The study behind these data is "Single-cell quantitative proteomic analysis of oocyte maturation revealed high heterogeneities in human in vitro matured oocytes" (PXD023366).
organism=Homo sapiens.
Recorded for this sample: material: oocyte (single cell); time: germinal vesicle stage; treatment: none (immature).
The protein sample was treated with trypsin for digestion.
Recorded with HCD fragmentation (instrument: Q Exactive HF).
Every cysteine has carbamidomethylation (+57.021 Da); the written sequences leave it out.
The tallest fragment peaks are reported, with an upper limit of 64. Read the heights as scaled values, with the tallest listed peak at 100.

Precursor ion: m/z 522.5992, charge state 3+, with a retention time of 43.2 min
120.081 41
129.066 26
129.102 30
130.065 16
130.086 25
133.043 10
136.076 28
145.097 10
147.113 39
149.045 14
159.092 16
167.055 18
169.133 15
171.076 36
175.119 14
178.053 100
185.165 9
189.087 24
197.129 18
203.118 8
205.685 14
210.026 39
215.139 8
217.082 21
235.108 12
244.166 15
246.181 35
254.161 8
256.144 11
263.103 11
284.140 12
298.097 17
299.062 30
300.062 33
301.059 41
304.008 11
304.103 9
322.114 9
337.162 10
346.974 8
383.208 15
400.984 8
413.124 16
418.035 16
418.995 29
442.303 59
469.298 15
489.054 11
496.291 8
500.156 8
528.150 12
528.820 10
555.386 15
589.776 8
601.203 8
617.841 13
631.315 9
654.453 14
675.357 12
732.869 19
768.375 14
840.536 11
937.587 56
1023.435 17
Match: TDDCHPWVLPVVK - very high
PTMs: only the fixed ones; Mass error: +3.2 ppm; Intensity explained: 37%; Cleavages seen: 10 of 12; From protein: Aspartate aminotransferase, cytoplasmic (GOT1, P17174); Organism: Homo sapiens; Neutral mass: 1564.776 Da; Order not fixed by the main ion series: C4-H5, P10-V11
Fragment annotation:
y1-H2O	129.102
y1-NH3	130.086
imm C(cam)	133.043
y1	147.113
imm W	159.092
a2	189.087
b2	217.082
y2	246.181
internal PWV	383.208
internal DCH	413.124
y4	442.303
y8++	469.298
internal PWVL	496.291
internal DDCH	528.150
y5	555.386
y10++	617.841
y6	654.453
y11++	675.357
y12++	732.869
y7	840.536
y8	937.587